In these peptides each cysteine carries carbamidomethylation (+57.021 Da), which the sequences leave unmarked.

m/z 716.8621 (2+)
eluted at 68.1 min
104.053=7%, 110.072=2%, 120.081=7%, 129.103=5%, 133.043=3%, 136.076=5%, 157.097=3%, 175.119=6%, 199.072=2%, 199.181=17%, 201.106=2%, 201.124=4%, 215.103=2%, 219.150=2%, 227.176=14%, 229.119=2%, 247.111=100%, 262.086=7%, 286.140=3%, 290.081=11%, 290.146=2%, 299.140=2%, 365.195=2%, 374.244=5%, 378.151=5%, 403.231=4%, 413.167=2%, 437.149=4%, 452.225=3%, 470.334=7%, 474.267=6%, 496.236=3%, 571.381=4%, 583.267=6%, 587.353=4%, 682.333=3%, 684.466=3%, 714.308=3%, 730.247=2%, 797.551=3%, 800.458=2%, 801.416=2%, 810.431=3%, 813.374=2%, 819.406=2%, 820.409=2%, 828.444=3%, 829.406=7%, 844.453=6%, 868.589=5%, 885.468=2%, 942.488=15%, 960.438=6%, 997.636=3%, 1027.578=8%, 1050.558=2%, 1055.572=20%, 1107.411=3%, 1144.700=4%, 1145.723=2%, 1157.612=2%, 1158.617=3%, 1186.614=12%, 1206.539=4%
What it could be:
#1 ILFVMSHGGIMPM | 0.99
Formula: C65H105N15O15S3
Calculated monoisotopic mass: 1431.7077 Da
Precursor mass error: +1.4 ppm
Intensity explained: 59%
Cleavages seen: 7 of 12
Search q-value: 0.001
Protein: ABC transporter substrate-binding protein (GPY51_01920, A0A6L9JFC8)
Position in protein: 154-166
Organism: Photorhabdus laumondii
Ion assignments:
104.053=7% "immonium M", 110.072=2% "immonium H", 120.081=7% "immonium F", 129.103=5% "?", 133.043=3% "?", 136.076=5% "?", 157.097=3% "?", 175.119=6% "?", 199.072=2% "?", 199.181=17% "a2", 201.106=2% "?", 201.124=4% "?", 215.103=2% "?", 219.150=2% "?", 227.176=14% "b2", 229.119=2% "?", 247.111=100% "y2", 262.086=7% "?", 286.140=3% "?", 290.081=11% "?", 290.146=2% "?", 299.140=2% "?", 365.195=2% "int HGGI", 374.244=5% "b3", 378.151=5% "y3", 403.231=4% "?", 413.167=2% "int MSHG", 437.149=4% "?", 452.225=3% "?", 470.334=7% "?", 474.267=6% "?", 496.236=3% "?", 571.381=4% "?", 583.267=6% "?", 587.353=4% "?", 682.333=3% "?", 684.466=3% "?", 714.308=3% "?", 730.247=2% "?", 797.551=3% "?", 800.458=2% "a7", 801.416=2% "?", 810.431=3% "b7-18", 813.374=2% "?", 819.406=2% "?", 820.409=2% "?", 828.444=3% "b7", 829.406=7% "?", 844.453=6% "?", 868.589=5% "?", 885.468=2% "b8", 942.488=15% "b9", 960.438=6% "?", 997.636=3% "?", 1027.578=8% "a10", 1050.558=2% "?", 1055.572=20% "b10", 1107.411=3% "?", 1144.700=4% "?", 1145.723=2% "?", 1157.612=2% "?", 1158.617=3% "a11", 1186.614=12% "b11", 1206.539=4% "y11"

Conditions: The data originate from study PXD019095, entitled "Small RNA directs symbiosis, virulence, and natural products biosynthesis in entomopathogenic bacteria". The analysed material came from Photorhabdus laumondii. Peptides were generated by digestion with trypsin. The data come from Q Exactive.